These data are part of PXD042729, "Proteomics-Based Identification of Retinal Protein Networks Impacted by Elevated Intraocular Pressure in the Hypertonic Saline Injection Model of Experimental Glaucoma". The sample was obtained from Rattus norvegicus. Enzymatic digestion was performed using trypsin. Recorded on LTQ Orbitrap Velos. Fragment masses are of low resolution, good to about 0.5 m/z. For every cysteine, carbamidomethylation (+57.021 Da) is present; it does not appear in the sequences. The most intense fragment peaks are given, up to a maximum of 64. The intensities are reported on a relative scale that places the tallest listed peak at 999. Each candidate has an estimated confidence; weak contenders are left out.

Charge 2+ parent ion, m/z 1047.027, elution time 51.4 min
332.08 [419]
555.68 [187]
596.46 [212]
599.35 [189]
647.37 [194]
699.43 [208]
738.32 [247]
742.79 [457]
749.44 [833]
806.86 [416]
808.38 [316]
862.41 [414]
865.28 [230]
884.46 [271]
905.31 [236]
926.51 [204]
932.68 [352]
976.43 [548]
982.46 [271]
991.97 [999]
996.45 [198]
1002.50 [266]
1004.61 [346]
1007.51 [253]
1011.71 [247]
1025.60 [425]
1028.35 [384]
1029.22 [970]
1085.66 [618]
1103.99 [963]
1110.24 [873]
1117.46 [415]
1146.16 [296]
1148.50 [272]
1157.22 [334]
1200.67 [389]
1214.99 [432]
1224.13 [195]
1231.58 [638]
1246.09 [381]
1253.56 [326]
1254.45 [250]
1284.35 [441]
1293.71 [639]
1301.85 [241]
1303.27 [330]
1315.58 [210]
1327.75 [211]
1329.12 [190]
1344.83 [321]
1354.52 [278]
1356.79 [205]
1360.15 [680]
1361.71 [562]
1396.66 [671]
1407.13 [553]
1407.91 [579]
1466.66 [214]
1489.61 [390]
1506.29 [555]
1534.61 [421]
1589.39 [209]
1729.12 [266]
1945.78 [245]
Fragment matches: 749.44 = y7, 862.41 = y8 +I, 976.43 = y9 +N, 1945.78 = y17, 647.37 = b5, 1004.61 = b8 +LED, 1117.46 = b9 +I, 1231.58 = b10 +N, 1315.58 = y12-H2O
Possible sequences:
  FLEQELEDINIPDVYGAK (90%)
PTMs: none
Matched intensity: 15%
Cleavages seen: 6 of 17
Observed mass: 2092.039 Da
Order not shown by the fragments: L2-E5, L6-D8, P12-K18